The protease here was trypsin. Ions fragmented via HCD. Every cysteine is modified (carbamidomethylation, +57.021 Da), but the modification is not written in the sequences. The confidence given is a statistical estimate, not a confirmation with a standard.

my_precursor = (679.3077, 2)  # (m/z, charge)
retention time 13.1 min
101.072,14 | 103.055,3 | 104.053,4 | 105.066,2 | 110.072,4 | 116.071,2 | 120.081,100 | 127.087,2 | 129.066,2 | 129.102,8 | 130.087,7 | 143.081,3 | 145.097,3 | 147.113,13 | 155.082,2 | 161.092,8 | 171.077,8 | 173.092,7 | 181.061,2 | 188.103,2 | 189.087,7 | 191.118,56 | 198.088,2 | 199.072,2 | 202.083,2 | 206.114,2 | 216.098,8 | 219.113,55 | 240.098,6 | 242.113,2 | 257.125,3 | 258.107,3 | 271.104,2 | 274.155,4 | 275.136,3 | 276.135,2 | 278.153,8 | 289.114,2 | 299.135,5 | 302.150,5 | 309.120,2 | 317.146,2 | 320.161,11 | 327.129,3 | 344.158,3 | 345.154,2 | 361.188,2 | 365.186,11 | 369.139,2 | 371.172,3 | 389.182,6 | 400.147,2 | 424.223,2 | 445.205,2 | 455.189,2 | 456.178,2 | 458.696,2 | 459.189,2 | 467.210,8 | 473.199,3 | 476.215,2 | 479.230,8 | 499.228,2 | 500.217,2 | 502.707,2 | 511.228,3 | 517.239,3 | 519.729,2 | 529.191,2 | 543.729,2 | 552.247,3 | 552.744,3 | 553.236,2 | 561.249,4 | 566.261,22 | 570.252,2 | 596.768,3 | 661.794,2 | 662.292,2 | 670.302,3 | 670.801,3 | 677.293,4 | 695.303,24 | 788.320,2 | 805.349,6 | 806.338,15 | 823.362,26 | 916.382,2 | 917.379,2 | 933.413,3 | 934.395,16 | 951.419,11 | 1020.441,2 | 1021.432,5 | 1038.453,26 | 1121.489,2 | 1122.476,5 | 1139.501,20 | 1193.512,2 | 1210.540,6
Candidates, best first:
1) FATSQQESNSMK [99%]
Formula: C55H88N16O22S
Theoretical neutral mass: 1356.5980 Da
Mass error: +2.1 ppm
Explained intensity: 87%
Backbone bonds with an ion: 11 of 11
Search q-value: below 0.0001
Precursor neutral mass: 1356.601 Da
Peak assignments: y1 147.113, y2 278.153, y3 365.186, y4 479.230, y5 566.261, y6 695.303, y7 823.362, y8 951.419, y8++ 476.215, y9 1038.453, y9++ 519.729, y10 1139.501, y10++ 570.252, y11 1210.540, b2 219.113, b3 320.161, y1-H2O 129.102, y1-NH3 130.087, y6-H2O 677.293, y7-H2O 805.349, y7-NH3 806.338, y8-H2O 933.413, y8-NH3 934.395, y8-H2O++ 467.210, y9-H2O 1020.441, y9-NH3 1021.432, y10-H2O 1121.489, y10-NH3 1122.476, y10-H2O++ 561.249, y11-H2O++ 596.768, b3-H2O 302.150, b4-H2O 389.182, b5-H2O 517.239, a2 191.118, p-H2O++ 670.302, internal-AT-CO 145.097, internal-AT-H2O 155.082, internal-TS-CO 161.092, internal-TS-H2O 171.077, internal-AT 173.092, internal-SQ-CO 188.103, internal-TS 189.087, internal-SQ-H2O 198.088, internal-SN 202.083, internal-SQ 216.098, internal-QE-H2O 240.098, internal-QQ 257.125, internal-QE 258.107, internal-SNS-H2O 271.104, internal-SNS 289.114, internal-TSQ-H2O 299.135, internal-TSQ 317.146, internal-SQQ 344.158, internal-TSQQ 445.205, internal-SQQE 473.199, immonium Q 101.072, immonium M 104.053, immonium F 120.081, p-H2O++ isotope 670.801